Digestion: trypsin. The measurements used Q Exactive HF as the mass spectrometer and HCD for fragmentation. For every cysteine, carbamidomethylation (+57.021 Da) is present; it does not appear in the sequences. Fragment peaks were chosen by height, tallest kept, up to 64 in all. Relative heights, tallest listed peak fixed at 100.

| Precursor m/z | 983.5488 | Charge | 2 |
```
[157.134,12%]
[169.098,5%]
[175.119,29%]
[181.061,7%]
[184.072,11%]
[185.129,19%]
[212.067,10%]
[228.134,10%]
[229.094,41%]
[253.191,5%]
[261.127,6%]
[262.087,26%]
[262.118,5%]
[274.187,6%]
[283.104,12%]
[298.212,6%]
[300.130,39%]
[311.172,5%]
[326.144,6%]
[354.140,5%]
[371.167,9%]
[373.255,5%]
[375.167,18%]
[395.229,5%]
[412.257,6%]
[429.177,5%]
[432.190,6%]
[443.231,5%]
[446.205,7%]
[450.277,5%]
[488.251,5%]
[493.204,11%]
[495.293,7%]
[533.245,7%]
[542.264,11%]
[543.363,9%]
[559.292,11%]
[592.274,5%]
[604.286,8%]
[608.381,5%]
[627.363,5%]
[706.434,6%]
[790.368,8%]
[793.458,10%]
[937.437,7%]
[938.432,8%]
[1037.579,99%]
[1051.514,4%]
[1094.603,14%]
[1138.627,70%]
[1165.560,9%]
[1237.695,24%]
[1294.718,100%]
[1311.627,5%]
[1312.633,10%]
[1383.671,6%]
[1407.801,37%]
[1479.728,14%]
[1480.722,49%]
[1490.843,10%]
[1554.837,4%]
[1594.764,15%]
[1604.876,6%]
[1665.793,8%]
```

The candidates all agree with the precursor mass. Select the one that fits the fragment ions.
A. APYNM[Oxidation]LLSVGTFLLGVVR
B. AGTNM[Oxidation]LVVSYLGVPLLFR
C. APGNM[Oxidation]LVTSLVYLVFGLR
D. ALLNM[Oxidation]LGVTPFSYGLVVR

Answer: D
Match counts for b and y ions: 6 for A, 2 for B, 2 for C and 15 for D.

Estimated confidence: near certain, 99%
Peak annotations:
a2 157.134
y1 175.119
b2 185.129
int. LN 228.134
int. M[Oxidation]L 261.127
int. NM[Oxidation] 262.087
y2 274.187
b3 298.212
y3 373.255
int. LNM[Oxidation] 375.167
b4-NH3 395.229
b4 412.257
int. NM[Oxidation]LG 432.190
int. LLNM[Oxidation] 488.251
b5-CH4SO 495.293
b5-NH3 542.264
y5 543.363
b5 559.292
b6-CH4SO 608.381
y7 793.458
y9 1037.579
y10 1138.627
y11 1237.695
y12 1294.718
y13 1407.801
y14-CH4SO 1490.843
y14 1554.837
y15-CH4SO 1604.876